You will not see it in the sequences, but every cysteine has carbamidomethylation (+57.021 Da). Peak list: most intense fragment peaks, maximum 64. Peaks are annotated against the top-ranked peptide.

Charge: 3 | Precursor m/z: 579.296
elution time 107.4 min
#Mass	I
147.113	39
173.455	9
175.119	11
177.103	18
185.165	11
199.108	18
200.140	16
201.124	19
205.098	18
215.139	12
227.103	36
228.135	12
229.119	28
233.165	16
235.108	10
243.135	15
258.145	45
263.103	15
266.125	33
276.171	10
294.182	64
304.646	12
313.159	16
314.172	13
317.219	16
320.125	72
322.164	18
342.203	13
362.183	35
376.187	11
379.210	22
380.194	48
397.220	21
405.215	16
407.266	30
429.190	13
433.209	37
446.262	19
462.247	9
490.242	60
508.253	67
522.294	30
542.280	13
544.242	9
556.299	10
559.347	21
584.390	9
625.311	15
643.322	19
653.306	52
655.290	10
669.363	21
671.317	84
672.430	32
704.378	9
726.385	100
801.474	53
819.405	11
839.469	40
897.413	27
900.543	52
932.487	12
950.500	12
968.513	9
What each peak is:
147.113: y1+ +K
294.182: y2+ +F
407.266: y3+ +L
522.294: y4+ +D
669.363: y5+ +F
726.385: y6+ +G
839.469: y7+ +L
968.513: y8+ +E
243.135: b2+ +EL
380.194: b3+ +H
508.253: b4+ +Q
671.317: b5+ +Y
897.413: b7+ +PE
276.171: y2-H2O+
950.500: y8-H2O+
362.183: b3-H2O+
490.242: b4-H2O+
653.306: b5-H2O+
215.139: a2+
643.322: a5+
177.103: GF-CO internal
199.108: PE-CO internal
201.124: DL-CO internal
205.098: GF internal
227.103: PE internal
229.119: DL internal
235.108: FD-CO internal
263.103: FD internal
266.125: HQ internal
320.125: GFD internal
376.187: FDL internal
379.210: LHQ internal
429.190: HQY internal
433.209: LGFD internal
Leading candidate: ELHQYPELGFDLFK
Confidence: confident, 99%
Close rivals: none
Mods: none
Chemical formula: C83H118N18O23
Backbone bonds with an ion: 12 of 13
Source protein: Amidohydrolase (HMPREF0397_0234, D5RAJ9)
Protein positions: 22-35
Taxon: Fusobacterium nucleatum
Precursor neutral mass: 1734.866 Da
Order taken from the database: E1-L2

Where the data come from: In terms of species, the sample is from Fusobacterium nucleatum subsp. nucleatum ATCC 23726. Experimental condition: strain: ATCC 23726; material: cells; genome: NZ_CP028109.1. Protein digestion was performed with trypsin. Mass spectrometer Orbitrap Fusion, fragmentation HCD.